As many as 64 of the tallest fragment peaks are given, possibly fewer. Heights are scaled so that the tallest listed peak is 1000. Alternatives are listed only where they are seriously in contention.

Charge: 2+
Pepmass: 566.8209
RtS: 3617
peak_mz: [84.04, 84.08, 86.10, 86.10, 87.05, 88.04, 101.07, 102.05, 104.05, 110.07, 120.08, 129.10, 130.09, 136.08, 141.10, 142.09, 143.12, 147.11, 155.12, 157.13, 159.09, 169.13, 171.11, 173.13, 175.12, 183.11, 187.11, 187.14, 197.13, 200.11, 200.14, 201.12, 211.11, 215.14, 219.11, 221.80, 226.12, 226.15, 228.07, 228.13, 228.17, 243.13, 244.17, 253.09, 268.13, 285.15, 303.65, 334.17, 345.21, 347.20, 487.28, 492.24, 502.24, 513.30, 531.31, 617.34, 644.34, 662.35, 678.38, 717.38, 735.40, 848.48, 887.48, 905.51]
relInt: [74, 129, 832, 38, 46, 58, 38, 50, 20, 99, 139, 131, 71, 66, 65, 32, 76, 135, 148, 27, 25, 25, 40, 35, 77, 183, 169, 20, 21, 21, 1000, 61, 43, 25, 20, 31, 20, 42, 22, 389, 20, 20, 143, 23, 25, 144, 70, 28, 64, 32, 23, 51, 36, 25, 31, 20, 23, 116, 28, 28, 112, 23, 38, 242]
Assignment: NIGLGFK(+58.01)TPK
Confidence: leaning, 75%
Other possibilities: another sequence or form - doubtful, 25%
Neutral mass: 1131.627 Da
What each peak is: 84.08 imm K-NH3 | 86.10 imm L/I | 87.05 a1 | 120.08 imm F | 129.10 y1-H2O | 130.09 y1-NH3 | 143.12 IG-CO internal | 147.11 y1 | 171.11 IG internal | 200.14 a2 | 211.11 b2-NH3 | 226.15 y2-H2O | 228.13 b2 | 244.17 y2 | 268.13 b3-NH3 | 285.15 b3 | 334.17 FK(+58.01) internal | 345.21 y3 | 492.24 GFK(+58.01)T internal | 513.30 y4-H2O | 531.31 y4 | 678.38 y5 | 735.40 y6 | 848.48 y7 | 905.51 y8

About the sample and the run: Organisms in this study: Caenorhabditis elegans and Homo sapiens. Peptides were generated by digestion with trypsin. MS/MS on Q Exactive HF, fragmentation by HCD.